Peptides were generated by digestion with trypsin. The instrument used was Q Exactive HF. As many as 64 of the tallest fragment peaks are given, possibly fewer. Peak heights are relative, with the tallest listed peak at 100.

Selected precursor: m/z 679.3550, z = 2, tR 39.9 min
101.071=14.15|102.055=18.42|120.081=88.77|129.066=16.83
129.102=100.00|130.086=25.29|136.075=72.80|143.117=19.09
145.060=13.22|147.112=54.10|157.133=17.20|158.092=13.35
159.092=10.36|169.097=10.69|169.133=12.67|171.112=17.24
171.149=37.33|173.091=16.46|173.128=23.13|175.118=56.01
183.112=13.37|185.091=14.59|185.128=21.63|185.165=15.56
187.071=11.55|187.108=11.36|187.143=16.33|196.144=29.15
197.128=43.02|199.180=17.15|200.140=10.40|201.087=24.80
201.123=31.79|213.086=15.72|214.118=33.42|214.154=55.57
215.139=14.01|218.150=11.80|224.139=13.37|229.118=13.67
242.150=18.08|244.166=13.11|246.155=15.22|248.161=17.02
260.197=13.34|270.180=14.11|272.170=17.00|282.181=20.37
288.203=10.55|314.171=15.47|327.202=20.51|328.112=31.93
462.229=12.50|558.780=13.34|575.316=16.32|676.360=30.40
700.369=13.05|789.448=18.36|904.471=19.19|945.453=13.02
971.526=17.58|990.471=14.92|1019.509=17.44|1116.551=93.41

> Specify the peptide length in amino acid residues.
It contains 12 residues.

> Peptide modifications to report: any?
Modifications to report: none.

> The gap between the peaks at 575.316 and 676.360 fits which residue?
Difference 101.044, in line with threonine (T) (residue mass 101.048).

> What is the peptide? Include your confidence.
QLPDDLTLSEAR, probability 99%

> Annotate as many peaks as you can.
y10+ = 1116.551, y1+ = 175.118, a2+ = 214.154, internal-PDD = 328.112, y6+ = 676.360, y8+ = 904.471, immonium E = 102.055, y7+ = 789.448, b2+ = 242.150, y5+ = 575.316, y2+ = 246.155, a1+ = 101.071, b2-H2O+ = 224.139, y1-NH3+ = 158.092, y10++ = 558.780, y4+ = 462.229

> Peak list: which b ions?
b2.